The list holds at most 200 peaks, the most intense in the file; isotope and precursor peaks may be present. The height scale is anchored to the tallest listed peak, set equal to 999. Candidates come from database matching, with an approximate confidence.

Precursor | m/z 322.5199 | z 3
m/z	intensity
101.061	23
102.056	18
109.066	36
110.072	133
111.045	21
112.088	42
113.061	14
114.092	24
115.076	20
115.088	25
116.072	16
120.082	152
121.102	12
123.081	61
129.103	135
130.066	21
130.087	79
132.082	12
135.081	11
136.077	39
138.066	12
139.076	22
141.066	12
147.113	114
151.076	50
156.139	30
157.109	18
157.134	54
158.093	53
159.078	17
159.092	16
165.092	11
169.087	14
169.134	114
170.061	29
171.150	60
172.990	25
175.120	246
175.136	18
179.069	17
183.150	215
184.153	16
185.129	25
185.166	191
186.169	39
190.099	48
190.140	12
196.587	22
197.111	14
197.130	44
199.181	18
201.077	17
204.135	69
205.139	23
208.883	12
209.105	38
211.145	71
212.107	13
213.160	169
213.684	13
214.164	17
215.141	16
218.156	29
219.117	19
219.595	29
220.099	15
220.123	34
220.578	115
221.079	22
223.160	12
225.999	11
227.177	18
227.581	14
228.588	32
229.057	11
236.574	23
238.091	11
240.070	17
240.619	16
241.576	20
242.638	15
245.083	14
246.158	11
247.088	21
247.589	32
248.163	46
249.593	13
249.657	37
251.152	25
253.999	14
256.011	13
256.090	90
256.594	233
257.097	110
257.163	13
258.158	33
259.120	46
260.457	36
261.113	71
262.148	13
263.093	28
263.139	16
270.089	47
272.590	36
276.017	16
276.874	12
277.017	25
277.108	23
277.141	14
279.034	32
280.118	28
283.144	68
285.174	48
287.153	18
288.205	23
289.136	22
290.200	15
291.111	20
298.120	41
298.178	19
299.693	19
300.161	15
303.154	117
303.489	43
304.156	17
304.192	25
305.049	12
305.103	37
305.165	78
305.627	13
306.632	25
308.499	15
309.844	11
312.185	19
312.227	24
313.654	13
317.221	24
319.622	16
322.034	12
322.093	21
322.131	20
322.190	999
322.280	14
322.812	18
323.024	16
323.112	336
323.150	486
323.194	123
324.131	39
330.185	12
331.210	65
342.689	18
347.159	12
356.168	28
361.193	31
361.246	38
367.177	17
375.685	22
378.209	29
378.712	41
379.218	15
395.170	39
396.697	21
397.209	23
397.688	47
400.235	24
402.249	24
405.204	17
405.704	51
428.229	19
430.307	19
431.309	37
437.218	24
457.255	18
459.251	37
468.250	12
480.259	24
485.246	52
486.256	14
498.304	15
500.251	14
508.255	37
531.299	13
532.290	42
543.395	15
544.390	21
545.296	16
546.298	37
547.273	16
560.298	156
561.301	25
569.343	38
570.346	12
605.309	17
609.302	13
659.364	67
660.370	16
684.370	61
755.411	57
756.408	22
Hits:
1. IPEGATHIK - highly likely
Elemental formula: C43H72N12O13 | Calculated monoisotopic mass: 964.5342 Da | Explained intensity: 12% | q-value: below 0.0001 | Organism: Homo sapiens | Order not fixed by the main ion series: I1-P2, E3-G4, T6-I8
Annotated peaks: 183.150 [a2] | 129.103 [y1-H2O] | 110.072 [imm H] | 147.113 [y1] | 130.087 [y1-NH3] | 211.145 [b2] | 755.411 [y7] | 285.174 [y5++] | 569.343 [y5] | 249.657 [y4++] | 378.209 [y7++] | 397.209 [b4] | 756.408 [y7 13C] | 102.056 [imm E] | 184.153 [a2 13C] | 498.304 [y4] | 570.346 [y5 13C] | 468.250 [b5]

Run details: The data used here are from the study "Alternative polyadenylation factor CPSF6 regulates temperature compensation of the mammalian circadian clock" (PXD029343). The sample analysed here came from Homo sapiens. Proteins were proteolysed with trypsin. Run on Q Exactive HF, fragmented with HCD.